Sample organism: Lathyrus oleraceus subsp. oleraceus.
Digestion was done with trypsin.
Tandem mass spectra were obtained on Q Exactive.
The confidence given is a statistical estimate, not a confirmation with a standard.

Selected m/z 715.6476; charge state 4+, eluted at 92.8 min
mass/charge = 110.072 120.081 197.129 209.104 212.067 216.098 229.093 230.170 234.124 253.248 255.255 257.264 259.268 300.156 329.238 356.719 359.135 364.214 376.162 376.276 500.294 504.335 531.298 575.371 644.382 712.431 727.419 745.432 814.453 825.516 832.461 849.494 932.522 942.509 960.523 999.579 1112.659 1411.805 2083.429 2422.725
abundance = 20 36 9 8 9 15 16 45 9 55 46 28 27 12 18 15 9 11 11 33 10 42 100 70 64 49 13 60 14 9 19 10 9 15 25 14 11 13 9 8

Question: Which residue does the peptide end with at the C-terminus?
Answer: K, that is, lysine.

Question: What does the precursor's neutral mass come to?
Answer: It comes to 2858.561 Da, via (m/z − 1.00728) × 4.

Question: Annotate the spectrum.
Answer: H immonium 110.072, F immonium 120.081, int HA 209.104, int SQ 216.098, int NN 229.093, cleaved tag 230.170, int LAD 300.156, b1 329.238, y4++ 356.719, int NNF 376.162, y1 376.276, y7++ 500.294, y2 504.335, b3 531.298, y3 575.371, b4 644.382, y4 712.431, b5-H2O 727.419, b5 745.432, b6-H2O 814.453, y5 825.516, b6 832.461, a7 932.522, b7-H2O 942.509, b7 960.523, y7 999.579, y8 1112.659, y11 1411.805

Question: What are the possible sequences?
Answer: [TMT6plex]-VSDLTSQINNFLADISSLHAQK[TMT6plex]
ID confidence: firm

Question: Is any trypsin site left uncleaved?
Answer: None.